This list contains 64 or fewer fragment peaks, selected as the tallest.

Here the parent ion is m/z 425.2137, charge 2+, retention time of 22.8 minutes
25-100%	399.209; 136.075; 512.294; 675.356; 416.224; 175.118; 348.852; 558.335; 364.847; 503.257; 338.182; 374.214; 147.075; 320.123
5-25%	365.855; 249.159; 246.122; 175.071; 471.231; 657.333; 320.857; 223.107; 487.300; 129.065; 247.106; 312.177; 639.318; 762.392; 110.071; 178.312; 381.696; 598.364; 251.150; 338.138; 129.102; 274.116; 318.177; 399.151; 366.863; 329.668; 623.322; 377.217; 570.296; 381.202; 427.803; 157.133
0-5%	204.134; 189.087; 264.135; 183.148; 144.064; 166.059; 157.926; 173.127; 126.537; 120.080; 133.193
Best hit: SSYISHR (99%)
PTMs: none; Monoisotopic mass: 848.4141 Da; Mass error: -1.4 ppm; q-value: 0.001; Observed mass: 848.413 Da; Specificity: one end was not made by the enzyme; Stretches of unproven order: none
Peak assignments: imm(H) 110.07; imm(Y) 136.08; a2 147.08; b2 175.07; y1 175.12; y2 312.18; b3-18 320.12; y5-17^2 329.67; b3 338.14; y5^2 338.18; y3-18 381.20; y6^2 381.70; y3 399.21; y4 512.29; y5 675.36; y6 762.39

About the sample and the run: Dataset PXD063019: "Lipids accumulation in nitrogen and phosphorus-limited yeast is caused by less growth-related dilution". Species listed for the study: Yarrowia lipolytica and Rhodotorula toruloides. Recorded for this sample: strain: IFO0880; material: cells; method: label-free data-dependent acquisition, Orbitrap Fusion Lumos. Peptides were generated by digestion with trypsin. Fragmentation = HCD.